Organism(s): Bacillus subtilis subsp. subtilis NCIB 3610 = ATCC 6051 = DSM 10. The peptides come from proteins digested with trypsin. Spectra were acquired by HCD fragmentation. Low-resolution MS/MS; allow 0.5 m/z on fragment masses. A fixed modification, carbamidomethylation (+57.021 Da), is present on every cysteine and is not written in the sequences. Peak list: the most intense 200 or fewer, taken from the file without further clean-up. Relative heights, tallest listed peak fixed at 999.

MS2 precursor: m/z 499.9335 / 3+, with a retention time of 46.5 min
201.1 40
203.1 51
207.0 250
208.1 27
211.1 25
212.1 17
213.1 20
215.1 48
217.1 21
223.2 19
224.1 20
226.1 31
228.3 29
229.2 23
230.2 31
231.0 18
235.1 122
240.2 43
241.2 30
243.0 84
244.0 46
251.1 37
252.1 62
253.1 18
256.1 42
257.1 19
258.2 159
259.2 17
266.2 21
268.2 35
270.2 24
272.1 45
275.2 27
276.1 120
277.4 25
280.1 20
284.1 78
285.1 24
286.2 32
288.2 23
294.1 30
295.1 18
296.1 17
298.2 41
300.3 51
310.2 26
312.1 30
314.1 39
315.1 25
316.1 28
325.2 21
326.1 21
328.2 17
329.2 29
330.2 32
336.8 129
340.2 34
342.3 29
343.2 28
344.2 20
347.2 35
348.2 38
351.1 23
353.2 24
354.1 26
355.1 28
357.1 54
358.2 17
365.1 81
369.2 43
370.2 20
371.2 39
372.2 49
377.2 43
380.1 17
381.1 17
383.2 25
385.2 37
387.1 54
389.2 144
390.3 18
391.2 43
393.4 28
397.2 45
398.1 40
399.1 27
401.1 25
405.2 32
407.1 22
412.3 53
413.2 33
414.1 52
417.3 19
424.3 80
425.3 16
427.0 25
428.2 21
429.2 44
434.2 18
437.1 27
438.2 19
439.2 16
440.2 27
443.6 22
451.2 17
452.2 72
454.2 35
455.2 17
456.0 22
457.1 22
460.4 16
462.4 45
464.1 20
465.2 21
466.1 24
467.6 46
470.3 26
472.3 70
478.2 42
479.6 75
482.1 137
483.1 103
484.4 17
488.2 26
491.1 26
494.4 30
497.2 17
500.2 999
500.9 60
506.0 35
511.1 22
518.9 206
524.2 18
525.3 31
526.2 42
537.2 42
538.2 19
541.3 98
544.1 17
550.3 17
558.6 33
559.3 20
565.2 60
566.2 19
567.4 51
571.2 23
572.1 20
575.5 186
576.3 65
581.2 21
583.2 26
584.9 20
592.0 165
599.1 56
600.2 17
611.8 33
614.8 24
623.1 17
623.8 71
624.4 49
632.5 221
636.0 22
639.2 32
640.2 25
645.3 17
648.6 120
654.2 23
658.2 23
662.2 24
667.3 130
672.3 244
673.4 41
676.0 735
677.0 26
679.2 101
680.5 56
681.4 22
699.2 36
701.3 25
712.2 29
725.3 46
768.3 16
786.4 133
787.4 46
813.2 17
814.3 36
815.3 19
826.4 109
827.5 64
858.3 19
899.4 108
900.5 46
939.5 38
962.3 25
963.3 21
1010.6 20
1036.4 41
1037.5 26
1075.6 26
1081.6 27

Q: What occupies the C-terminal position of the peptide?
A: K, lysine.

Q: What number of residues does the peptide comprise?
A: Its length is 12 residues.

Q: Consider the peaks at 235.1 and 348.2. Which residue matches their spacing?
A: The gap is 113.1, which matches leucine or isoleucine (L/I), residue mass 113.1.

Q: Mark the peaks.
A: 207.0: a2, 235.1: b2, 258.2: y2-H2O, 276.1: y2, 336.8: y5²⁺, 348.2: b3, 389.2: y3, 390.3: y3 M+1, 518.9: y8²⁺, 632.5: y10²⁺, 672.3: y5, 673.4: y5 M+1, 676.0: y11²⁺, 786.4: y6, 787.4: y6 M+1, 826.4: b7, 827.5: b7 M+1, 899.4: y7, 900.5: y7 M+1

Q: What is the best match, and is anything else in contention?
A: FSLNHLNPWLEK - confident

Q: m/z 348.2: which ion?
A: It is b3 at m/z 348.2: the first 3 residues (FSL), charge 1+.